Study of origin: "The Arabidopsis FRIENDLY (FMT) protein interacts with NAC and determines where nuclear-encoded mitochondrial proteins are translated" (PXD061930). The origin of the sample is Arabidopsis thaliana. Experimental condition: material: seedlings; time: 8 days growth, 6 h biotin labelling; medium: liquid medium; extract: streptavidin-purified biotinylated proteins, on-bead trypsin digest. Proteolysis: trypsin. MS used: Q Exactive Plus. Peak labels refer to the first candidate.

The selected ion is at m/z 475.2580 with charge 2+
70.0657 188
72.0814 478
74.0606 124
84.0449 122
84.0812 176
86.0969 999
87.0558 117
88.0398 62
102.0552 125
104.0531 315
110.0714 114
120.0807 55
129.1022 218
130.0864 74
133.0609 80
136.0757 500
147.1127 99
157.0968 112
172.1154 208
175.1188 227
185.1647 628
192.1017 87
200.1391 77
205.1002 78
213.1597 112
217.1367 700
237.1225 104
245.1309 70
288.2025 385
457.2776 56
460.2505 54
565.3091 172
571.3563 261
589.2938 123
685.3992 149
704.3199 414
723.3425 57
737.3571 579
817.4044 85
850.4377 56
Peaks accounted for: 86.0969 -> imm(L/I); 185.1647 -> a2; 737.3571 -> y7; 136.0757 -> imm(Y); 72.0814 -> imm(V); 175.1188 -> y1; 129.1022 -> VG-CO internal; 565.3091 -> y5; 157.0968 -> VG internal; 213.1597 -> b2; 88.0398 -> imm(D); 850.4377 -> y8
Best candidate: VIGDYAVGR (confident, 99%)
Mods: none
Formula: C42H68N12O13
Monoisotopic mass: 948.5029 Da
Intensity explained: 48%
Bonds covered: 4 of 8
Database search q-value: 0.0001